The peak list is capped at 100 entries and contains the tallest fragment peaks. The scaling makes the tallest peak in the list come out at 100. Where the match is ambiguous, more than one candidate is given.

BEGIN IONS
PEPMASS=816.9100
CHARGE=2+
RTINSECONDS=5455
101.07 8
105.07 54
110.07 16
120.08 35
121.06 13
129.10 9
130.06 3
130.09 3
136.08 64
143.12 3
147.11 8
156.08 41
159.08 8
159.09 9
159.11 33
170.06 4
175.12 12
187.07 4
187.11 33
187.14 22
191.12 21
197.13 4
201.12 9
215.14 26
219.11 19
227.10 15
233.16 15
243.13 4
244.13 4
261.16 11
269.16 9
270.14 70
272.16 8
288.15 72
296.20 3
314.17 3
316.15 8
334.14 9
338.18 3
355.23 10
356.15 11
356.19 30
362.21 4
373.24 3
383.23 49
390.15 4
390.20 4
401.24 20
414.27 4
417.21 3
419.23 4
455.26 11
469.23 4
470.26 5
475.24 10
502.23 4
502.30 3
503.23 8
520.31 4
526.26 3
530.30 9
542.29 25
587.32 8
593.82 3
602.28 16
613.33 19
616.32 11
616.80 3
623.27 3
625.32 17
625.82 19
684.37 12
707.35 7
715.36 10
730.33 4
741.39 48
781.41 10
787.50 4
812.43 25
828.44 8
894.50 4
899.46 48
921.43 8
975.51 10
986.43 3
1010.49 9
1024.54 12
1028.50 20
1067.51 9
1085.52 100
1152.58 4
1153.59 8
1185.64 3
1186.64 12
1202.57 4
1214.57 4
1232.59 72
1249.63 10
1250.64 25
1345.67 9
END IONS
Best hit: SVTLFGESAGAASVSLH (fairly high)
Modified residues: none | Monoisotopic mass: 1631.8155 Da | Mass error: -6.2 ppm | Backbone bonds with an ion: 15 of 16 | Protein match: Cholinesterase (BCHE, P06276) | Precursor neutral mass: 1631.805 Da
Explained peaks: {"H immonium": 110.07, "F immonium": 120.08, "y1": 156.08, "int(SA)": 159.08, "a2": 159.11, "int(GE)": 187.07, "b2": 187.11, "int(TL-CO)": 187.14, "int(TL-H2O)": 197.13, "int(VT)": 201.12, "int(TL)": 215.14, "int(LF-CO)": 233.16, "int(LF)": 261.16, "y2": 269.16, "b3-H2O": 270.14, "b3": 288.15, "int(FGE)": 334.14, "y3-H2O": 338.18, "y3": 356.19, "int(TLF)": 362.21, "a4": 373.24, "b4-H2O": 383.23, "b4": 401.24, "int(TLFG)": 419.23, "y4": 455.26, "b5-H2O": 530.30, "y5": 542.29, "b6-H2O": 587.32, "y6": 613.33, "y13++": 616.80, "y7": 684.37, "y8": 741.39, "y9": 812.43, "y10": 899.46, "y11-H2O": 1010.49, "y11": 1028.50, "y12-H2O": 1067.51, "y12": 1085.52, "y13-H2O": 1214.57, "y13": 1232.59, "y14": 1345.67}

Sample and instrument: Material from Homo sapiens was analysed. The spectra were recorded with HCD fragmentation.